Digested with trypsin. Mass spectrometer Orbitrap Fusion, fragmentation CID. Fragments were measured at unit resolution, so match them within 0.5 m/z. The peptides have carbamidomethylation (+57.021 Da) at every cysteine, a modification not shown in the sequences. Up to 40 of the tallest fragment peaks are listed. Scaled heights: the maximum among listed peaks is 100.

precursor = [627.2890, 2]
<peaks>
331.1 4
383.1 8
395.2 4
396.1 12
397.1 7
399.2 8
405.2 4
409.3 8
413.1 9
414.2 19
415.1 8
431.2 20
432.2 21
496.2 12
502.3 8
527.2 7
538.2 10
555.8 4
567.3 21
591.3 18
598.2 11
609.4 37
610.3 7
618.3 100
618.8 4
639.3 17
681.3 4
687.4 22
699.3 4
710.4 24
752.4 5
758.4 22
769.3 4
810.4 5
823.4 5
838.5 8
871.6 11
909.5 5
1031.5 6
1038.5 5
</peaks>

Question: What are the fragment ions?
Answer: y3 +YAR 409.3, y4 +E 538.2, y5 +T 639.3, y6 +A 710.4, y7 +Q 838.5, y8 +A 909.5, y9 +E 1038.5, b4-NH3 399.2, b5-NH3 527.2, b6-NH3 598.2, b7-NH3 699.3, p-H2O++ 618.3

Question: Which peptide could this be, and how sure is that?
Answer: QSEAQATEYAR
How sure: 99%

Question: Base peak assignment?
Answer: The ion p-H2O++ accounts for m/z 618.3: the whole peptide after loss of water.

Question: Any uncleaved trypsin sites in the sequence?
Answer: The peptide contains none.

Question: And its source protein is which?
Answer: Endoplasmic reticulum transmembrane protein (AB1Y20_020996, A0AB34JIE7), residues 208 to 218.